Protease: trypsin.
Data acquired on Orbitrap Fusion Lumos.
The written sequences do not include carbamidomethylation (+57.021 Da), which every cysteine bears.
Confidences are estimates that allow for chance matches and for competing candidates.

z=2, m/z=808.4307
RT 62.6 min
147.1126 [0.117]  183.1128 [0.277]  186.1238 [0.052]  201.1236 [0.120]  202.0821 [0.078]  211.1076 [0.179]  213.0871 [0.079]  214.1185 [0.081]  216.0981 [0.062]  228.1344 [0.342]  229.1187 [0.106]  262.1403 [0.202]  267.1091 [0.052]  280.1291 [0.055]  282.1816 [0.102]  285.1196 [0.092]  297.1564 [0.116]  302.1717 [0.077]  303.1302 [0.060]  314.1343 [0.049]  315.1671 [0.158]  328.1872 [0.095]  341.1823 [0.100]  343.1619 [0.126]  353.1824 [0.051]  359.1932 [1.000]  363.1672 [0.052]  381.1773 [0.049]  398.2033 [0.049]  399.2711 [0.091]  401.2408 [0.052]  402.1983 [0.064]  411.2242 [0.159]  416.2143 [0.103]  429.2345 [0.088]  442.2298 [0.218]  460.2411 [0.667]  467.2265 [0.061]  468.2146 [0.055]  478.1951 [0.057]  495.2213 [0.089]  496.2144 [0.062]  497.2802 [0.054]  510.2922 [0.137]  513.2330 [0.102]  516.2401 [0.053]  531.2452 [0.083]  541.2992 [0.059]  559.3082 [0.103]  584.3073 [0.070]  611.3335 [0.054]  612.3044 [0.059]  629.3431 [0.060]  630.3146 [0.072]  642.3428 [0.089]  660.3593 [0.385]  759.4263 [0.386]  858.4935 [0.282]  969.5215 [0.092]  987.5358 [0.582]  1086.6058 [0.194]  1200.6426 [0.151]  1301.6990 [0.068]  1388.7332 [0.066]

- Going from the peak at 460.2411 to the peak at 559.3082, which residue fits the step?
  Gap of 99.0671 observed, consistent with residue mass 99.0684 for valine (V).

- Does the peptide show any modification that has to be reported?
  None.

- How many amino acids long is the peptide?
  Peptide length = 15 residues.

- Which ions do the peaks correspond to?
  147.1126 -> y1; 262.1403 -> y2; 359.1932 -> y3; 460.2411 -> y4; 559.3082 -> y5; 660.3593 -> y6; 759.4263 -> y7; 858.4935 -> y8; 987.5358 -> y9; 1086.6058 -> y10; 1200.6426 -> y11; 1301.6990 -> y12; 1388.7332 -> y13; 228.1344 -> b2; 315.1671 -> b3; 416.2143 -> b4; 341.1823 -> y3-H2O; 442.2298 -> y4-H2O; 541.2992 -> y5-H2O; 642.3428 -> y6-H2O; 969.5215 -> y9-H2O; 211.1076 -> b2-NH3; 297.1564 -> b3-H2O; 398.2033 -> b4-H2O; 513.2330 -> b5-NH3; 612.3044 -> b6-NH3; 183.1128 -> int VT-H2O; 186.1238 -> int NV-CO; 201.1236 -> int VT; 202.0821 -> int NS; 213.0871 -> int PD; 214.1185 -> int NV; 216.0981 -> int TN; 229.1187 -> int VE; 285.1196 -> int NST-H2O; 302.1717 -> int TVT; 303.1302 -> int NST; 314.1343 -> int TPD; 328.1872 -> int VEV; 343.1619 -> int NVE; 401.2408 -> int VTVT; 402.1983 -> int STNV; 429.2345 -> int EVVT

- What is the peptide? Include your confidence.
  1. LNSTNVEVVTVTPDK [0.99]

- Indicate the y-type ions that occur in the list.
  y1, y2, y3, y4, y5, y6, y7, y8, y9, y10, y11, y12 and y13.

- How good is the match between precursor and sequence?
  The error is +0.2 ppm, given a calculated m/z of 808.4305.